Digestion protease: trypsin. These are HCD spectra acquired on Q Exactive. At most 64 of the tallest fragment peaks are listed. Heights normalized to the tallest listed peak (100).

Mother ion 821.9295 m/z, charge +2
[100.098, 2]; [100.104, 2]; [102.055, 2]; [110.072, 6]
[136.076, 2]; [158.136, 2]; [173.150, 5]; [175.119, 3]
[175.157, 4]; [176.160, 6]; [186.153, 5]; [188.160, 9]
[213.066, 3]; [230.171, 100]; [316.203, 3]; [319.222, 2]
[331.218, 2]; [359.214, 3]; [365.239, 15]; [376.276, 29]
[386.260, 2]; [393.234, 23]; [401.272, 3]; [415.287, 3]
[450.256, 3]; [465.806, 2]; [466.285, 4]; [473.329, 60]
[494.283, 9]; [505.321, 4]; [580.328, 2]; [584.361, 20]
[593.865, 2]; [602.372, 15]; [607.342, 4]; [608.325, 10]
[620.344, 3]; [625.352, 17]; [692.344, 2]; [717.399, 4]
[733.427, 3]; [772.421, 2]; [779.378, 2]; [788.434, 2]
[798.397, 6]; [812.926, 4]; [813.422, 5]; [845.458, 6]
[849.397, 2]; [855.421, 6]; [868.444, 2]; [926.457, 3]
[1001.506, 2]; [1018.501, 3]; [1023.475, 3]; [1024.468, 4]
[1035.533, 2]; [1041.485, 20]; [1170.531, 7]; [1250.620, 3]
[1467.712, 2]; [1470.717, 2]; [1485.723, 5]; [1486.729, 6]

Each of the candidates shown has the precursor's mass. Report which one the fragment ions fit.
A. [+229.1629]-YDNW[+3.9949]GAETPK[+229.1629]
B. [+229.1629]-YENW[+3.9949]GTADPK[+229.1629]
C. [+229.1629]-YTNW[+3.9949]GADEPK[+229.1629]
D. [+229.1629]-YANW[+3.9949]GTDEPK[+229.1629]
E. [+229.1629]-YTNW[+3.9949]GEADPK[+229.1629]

C fits best.

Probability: 90%
Peak assignments:
* 102.055 = imm E
* 136.076 = imm Y
* 230.171 = intact tag
* 365.239 = a1
* 376.276 = y1
* 393.234 = b1
* 466.285 = a2
* 473.329 = y2
* 494.283 = b2
* 580.328 = a3
* 584.361 = y3-H2O
* 602.372 = y3
* 608.325 = b3
* 717.399 = y4
* 788.434 = y5
* 798.397 = b4
* 812.926 = p-H2O^2+
* 813.422 = p-NH3^2+
* 845.458 = y6
* 855.421 = b5
* 926.457 = b6
* 1018.501 = y7-NH3
* 1023.475 = b7-H2O
* 1024.468 = b7-NH3
* 1035.533 = y7
* 1041.485 = b7
* 1170.531 = b8
* 1250.620 = y9